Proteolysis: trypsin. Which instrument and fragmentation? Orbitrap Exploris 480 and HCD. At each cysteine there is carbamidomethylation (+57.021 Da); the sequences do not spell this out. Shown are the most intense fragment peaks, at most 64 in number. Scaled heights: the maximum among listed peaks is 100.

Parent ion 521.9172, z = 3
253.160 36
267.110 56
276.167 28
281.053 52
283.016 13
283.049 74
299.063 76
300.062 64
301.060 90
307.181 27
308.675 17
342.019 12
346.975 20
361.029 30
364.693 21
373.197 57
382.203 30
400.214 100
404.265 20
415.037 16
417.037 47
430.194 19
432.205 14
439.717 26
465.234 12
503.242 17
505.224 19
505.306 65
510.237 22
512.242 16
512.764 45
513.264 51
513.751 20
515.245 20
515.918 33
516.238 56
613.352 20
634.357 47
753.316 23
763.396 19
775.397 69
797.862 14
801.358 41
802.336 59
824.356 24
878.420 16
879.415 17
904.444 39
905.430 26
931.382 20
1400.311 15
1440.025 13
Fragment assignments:
- y4++, 253.160
- y2+, 276.167
- y5-H2O++, 308.675
- y6-H2O++, 373.197
- y6++, 382.203
- y3+, 404.265
- y7++, 439.717
- y4+, 505.306
- b5-H2O+, 510.237
- precursor-H2O+++, 515.918
- precursor-NH3+++, 516.238
- y5+, 634.357
- y6+, 763.396
- b8+, 801.358
- y7+, 878.420
Matches:
1. GNRAEGTDEETKTR (90%)
PTMs: none; Molecular formula: C60H102N22O27; Precursor error: +0.8 ppm; Bonds covered: 6 of 13; Neutral mass: 1562.730 Da; Residues whose order the peaks leave open: G1-T7, T13-R14